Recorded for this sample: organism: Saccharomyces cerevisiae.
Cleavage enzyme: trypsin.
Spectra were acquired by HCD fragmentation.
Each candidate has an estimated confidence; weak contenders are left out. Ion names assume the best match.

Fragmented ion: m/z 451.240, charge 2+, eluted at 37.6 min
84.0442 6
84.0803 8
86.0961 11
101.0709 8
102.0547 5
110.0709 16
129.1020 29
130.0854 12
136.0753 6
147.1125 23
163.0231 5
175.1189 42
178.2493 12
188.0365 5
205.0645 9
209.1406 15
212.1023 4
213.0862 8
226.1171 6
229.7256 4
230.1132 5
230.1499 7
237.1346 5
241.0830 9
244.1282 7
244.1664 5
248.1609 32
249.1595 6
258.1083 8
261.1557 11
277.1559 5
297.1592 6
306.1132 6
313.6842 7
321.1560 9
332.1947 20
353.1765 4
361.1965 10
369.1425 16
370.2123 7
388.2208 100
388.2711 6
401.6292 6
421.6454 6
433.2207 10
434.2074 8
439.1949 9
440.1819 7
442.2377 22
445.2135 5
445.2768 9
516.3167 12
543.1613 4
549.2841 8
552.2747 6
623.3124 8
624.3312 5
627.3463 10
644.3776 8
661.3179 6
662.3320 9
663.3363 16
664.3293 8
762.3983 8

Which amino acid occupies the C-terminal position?
K (lysine).

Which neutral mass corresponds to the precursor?
(m/z − 1.00728) × 2 = 900.465 Da.

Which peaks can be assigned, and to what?
129.1020 [y1-H2O]; 147.1125 [y1]; 442.2377 [prec-H2O 2+]; 332.1947 [y3]; 369.1425 [b3-NH3]; 130.0854 [y1-NH3]; 516.3167 [y5]; 261.1557 [y2]; 86.0961 [immonium L/I]; 627.3463 [y6-NH3]; 445.2768 [y4]; 439.1949 [b4-H2O]; 241.0830 [b2-NH3]; 84.0803 [immonium K-NH3]; 101.0709 [a1]; 623.3124 [b6-H2O]; 644.3776 [y6]; 258.1083 [b2]; 440.1819 [b4-NH3]; 244.1282 [y2-NH3]; 552.2747 [b5-H2O]; 84.0442 [immonium E-H2O]; 102.0547 [immonium E]; 230.1132 [a2]

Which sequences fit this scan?
QEQALANK
Confidence: near certain, 99%

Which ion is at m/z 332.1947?
The peak at m/z 332.1947 is the ion y3, which here means the last 3 residues (ANK), charge 1+.

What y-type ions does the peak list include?
y1, y2, y3, y4, y5 and y6.

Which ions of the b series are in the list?
b2.

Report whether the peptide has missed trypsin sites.
Zero.